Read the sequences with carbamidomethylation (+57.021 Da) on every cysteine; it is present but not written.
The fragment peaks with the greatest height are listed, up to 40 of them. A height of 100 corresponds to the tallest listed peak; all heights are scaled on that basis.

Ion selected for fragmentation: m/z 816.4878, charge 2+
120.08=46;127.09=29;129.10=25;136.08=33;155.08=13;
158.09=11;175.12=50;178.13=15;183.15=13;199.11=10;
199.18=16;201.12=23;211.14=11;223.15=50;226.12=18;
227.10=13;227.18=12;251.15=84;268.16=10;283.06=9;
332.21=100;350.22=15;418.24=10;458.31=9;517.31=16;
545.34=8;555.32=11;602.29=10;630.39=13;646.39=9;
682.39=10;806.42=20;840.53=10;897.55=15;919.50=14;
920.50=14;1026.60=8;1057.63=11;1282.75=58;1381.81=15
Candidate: HLVPGAPFLLQ[Deamidated]ALVR (moderate, 70%)
Observed mass: 1630.961 Da
Assigned peaks: 175.12 y1 | 458.31 y4 | 1057.63 y9 | 1282.75 y12 | 1381.81 y13 | 251.15 b2 | 350.22 b3 | 158.09 y1-NH3 | 332.21 b3-H2O | 223.15 a2 | 127.09 internal-PG-CO | 155.08 internal-PG | 199.18 internal-LL-CO | 226.12 internal-PGA | 227.18 internal-LL | 120.08 imm(F)

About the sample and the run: The biological source of the sample is Vicugna pacos. The sample: material: follicular fluid; time: preovulatory (7-9 mm follicles). Digest: trypsin. Spectra were acquired by HCD fragmentation; the instrument was Q Exactive.